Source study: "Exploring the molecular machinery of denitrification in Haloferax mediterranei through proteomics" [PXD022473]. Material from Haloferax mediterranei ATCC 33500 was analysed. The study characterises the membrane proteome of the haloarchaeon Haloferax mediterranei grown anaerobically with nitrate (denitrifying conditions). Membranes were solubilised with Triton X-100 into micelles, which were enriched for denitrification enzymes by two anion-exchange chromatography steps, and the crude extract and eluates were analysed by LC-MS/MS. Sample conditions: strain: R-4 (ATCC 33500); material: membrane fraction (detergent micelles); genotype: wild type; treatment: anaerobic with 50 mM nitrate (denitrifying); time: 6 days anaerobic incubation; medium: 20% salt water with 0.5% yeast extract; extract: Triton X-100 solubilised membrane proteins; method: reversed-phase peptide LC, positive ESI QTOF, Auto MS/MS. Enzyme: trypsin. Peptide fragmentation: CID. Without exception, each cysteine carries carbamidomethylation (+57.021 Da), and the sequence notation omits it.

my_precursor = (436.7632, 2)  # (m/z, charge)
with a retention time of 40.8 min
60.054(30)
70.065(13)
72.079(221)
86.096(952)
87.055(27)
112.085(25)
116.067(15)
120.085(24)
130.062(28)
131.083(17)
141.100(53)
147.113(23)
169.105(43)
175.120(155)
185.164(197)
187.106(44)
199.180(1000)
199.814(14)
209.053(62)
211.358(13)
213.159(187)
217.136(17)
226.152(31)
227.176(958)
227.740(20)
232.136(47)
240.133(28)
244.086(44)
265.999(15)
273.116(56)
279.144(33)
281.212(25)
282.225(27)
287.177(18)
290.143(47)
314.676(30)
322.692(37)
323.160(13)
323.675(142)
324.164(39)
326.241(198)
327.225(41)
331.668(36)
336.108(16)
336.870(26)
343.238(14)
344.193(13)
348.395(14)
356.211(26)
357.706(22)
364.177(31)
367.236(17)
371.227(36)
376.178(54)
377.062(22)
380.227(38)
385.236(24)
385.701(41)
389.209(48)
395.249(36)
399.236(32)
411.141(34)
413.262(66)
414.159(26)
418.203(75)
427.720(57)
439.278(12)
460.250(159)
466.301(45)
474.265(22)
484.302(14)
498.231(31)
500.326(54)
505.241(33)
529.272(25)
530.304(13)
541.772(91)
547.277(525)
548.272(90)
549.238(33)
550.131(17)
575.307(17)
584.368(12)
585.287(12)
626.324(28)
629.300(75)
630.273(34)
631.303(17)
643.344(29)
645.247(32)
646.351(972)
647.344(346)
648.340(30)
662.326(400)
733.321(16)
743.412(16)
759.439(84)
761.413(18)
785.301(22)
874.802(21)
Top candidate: LLVSAVDR (almost certain, 99%)
Molecular formula: C38H69N11O12
Calculated monoisotopic mass: 871.5127 Da
Explained intensity: 67%
Cleavages seen: 7 of 7
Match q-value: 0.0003
Identified fragments: immonium V (72.079), immonium L/I (86.096), immonium R-NH3 (112.085), y1+ (175.120), int(LV-CO) (185.164), int(VS) (187.106), a2+ (199.180), int(LV) (213.159), b2+ (227.176), y2-NH3+ (273.116), y2+ (290.143), y6-H2O++ (314.676), y6++ (323.675), b3+ (326.241), int(LVSA) (371.227), y7++ (380.227), y3+ (389.209), y4+ (460.250), b5-H2O+ (466.301), y5-H2O+ (529.272), y5+ (547.277), y6+ (646.351), y7+ (759.439)